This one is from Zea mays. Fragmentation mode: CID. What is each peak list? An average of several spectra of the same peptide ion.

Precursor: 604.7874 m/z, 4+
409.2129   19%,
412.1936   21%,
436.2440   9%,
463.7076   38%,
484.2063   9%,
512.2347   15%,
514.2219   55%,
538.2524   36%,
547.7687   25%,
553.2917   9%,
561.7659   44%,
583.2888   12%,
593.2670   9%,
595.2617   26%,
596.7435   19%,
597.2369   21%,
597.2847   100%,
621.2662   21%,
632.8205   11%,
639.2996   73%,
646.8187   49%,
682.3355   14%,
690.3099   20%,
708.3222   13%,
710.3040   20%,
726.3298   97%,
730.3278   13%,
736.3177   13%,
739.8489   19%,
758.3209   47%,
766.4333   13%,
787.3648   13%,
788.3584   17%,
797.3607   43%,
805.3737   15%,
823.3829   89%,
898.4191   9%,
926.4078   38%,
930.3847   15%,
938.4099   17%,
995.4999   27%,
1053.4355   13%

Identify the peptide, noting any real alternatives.
TASSHHHPAPVAVADDPSTEAYR
Estimated probability: 0.99
Other candidates: none

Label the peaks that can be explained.
409.2129: y3; 412.1936: y7 2+; 436.2440: internal-PAPVA; 463.7076: b9 2+; 484.2063: b5; 512.2347: b10 2+; 538.2524: y4; 553.2917: internal-PVAVAD; 561.7659: b11 2+; 593.2670: b18 3+; 597.2847: b12 2+; 621.2662: b6; 639.2996: y5; 646.8187: b13 2+; 682.3355: b14 2+; 708.3222: y6-H2O; 726.3298: y6; 730.3278: a7; 739.8489: b15 2+; 758.3209: b7; 788.3584: b16-H2O 2+; 797.3607: b16 2+; 805.3737: y7-H2O; 823.3829: y7; 898.4191: y17 2+; 926.4078: b9; 938.4099: y8; 1053.4355: y9

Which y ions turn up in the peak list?
y3, y4, y5, y6, y7, y8, y9 and y17.

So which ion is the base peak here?
For m/z 597.2847, the assignment is b12 2+: the first 12 residues (TASSHHHPAPVA), charge 2+.